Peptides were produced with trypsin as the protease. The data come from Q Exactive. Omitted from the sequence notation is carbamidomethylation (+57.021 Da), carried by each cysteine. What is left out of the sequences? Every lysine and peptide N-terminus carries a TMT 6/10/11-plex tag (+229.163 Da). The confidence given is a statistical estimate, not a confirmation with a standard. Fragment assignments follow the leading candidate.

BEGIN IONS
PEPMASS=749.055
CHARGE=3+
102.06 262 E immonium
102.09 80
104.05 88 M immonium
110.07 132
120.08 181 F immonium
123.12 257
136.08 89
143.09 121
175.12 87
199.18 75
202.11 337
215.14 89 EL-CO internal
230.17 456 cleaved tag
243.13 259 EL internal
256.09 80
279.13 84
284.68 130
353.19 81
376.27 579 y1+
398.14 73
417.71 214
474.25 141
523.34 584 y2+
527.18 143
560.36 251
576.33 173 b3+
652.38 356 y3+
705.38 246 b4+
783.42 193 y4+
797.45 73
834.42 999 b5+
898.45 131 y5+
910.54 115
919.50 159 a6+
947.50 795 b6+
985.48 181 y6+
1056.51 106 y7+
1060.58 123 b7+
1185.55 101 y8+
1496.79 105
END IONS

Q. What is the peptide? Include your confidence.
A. QAFEELLEASDMEFK, very strong, 99%

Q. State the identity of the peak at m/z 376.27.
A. Identity of m/z 376.27: y1+ - the last residue (K), charge 1+.

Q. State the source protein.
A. Peptidase M14 domain-containing protein (NEMVEDRAFT_v1g199717, A7RNH8), residues 74 to 88.

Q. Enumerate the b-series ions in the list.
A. b3, b4, b5, b6 and b7.

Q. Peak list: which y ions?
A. y1, y2, y3, y4, y5, y6, y7 and y8.